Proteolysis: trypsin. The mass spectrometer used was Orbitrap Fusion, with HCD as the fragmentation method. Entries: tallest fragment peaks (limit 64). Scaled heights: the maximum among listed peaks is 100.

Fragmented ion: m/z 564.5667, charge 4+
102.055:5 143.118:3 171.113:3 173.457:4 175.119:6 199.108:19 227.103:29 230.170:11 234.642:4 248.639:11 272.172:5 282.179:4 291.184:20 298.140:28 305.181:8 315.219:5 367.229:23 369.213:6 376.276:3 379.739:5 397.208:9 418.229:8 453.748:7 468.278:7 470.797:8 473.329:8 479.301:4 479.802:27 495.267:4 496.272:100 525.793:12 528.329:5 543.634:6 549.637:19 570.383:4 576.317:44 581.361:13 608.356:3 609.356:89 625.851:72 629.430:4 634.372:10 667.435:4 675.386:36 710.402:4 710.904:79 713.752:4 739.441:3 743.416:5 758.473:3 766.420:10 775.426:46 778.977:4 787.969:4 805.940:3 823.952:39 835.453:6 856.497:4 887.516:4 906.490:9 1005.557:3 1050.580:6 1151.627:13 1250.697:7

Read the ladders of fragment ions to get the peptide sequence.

Precursor neutral mass is 2254.238 Da (m/z 564.5667, charge state 4+).

Start at 19.018 (water plus a proton) and follow the y series from the C-terminus:
y1 175.119: +156.101 = R
y2 272.172: +97.053 = P
y3 629.430: +357.258 = K(+229.16)
y4 758.473: +129.043 = E
y5 887.516: +129.043 = E
y6 1050.580: +163.064 = Y
y7 1151.627: +101.047 = T
y8 1250.697: +99.070 = V
The gap from the last y ion to the whole peptide (MH+) is 1004.55, which corresponds to an unassigned stretch

Take a proton (1.007) as the start and read the b series from the N-terminus:
b1 367.229: +366.222 = H with the terminal +229.16
b2 496.272: +129.043 = E
b3 609.356: +113.084 = L/I
b5 835.453: +226.097 = a gap (could be E + P, in either order)
b6 906.490: +71.037 = A
b7 1005.557: +99.067 = V

Together the steps give (+229.16)-HEL(226.097 Da)AVVTYEEK(+229.16)PR, with each open stretch written as its mass. L = Leu or Ile.

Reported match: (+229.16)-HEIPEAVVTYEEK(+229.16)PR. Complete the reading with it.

PE accounts for the 226.097 gap (calc. 226.095).
Calculated mass 2254.236 Da; observed 2254.238 Da.

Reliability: secure, 99%
Labelled peaks: {"y1": 175.119, "y2": 272.172, "y3": 629.430, "y3++": 315.219, "y4": 758.473, "y4++": 379.739, "y5": 887.516, "y6": 1050.580, "y6++": 525.793, "y7": 1151.627, "y7++": 576.317, "y8": 1250.697, "y8++": 625.851, "y9++": 675.386, "y10++": 710.904, "y11++": 775.426, "y12++": 823.952, "y12+++": 549.637, "b1": 367.229, "b2": 496.272, "b2++": 248.639, "b3": 609.356, "b3++": 305.181, "b5": 835.453, "b5++": 418.229, "b6": 906.490, "b6++": 453.748, "b7": 1005.557, "y11-H2O++": 766.420, "a2": 468.278, "a3": 581.361, "int AV-CO": 143.118, "int AV": 171.113, "int PE-CO": 199.108, "int PE": 227.103, "int PEA": 298.140, "int PEAV": 397.208, "Imm-E": 102.055, "whole tag": 230.170}